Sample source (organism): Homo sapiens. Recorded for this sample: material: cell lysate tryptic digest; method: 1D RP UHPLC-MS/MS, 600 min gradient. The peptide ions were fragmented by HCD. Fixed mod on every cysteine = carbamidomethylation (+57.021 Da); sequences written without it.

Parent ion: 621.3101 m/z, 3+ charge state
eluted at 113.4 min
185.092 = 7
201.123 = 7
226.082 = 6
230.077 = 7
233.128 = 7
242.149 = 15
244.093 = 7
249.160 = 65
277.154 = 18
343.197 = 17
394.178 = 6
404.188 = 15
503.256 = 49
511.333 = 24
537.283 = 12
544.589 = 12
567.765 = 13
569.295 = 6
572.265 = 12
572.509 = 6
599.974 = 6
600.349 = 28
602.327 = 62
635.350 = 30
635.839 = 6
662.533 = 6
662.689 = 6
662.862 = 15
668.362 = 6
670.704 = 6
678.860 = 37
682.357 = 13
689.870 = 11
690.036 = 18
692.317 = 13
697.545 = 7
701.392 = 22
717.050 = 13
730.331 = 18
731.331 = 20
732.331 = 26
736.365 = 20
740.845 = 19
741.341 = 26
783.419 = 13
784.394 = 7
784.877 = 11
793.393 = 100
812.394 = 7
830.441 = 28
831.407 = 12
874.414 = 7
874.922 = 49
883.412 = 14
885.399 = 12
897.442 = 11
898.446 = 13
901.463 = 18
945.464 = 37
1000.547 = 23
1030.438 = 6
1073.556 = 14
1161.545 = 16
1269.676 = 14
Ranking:
#1 LYNDSPVKDEVVVNDR (confidence 90%)
Mass error: -7.1 ppm
Bonds covered: 12 of 15
Protein match: Tissue alpha-L-fucosidase (FUCA1, P04066)
Position in protein: 249-264
Measured neutral mass: 1860.908 Da
What each peak is: [(793.393, "y14^2"), (249.160, "a2"), (602.327, "y5"), (874.922, "y15^2"), (503.256, "y4"), (945.464, "y8"), (678.860, "y12^2"), (635.350, "y11^2"), (830.441, "y7"), (701.392, "y6"), (736.365, "y13^2"), (277.154, "b2"), (343.197, "int. VKD"), (1161.545, "b10"), (404.188, "y3"), (1073.556, "y9"), (1269.676, "y11"), (537.283, "y9^2"), (572.265, "b10-H2O^2"), (784.877, "y14-NH3^2"), (784.394, "y14-H2O^2"), (185.092, "int. SP"), (230.077, "int. ND"), (569.295, "int. PVKDE"), (668.362, "int. PVKDEV")]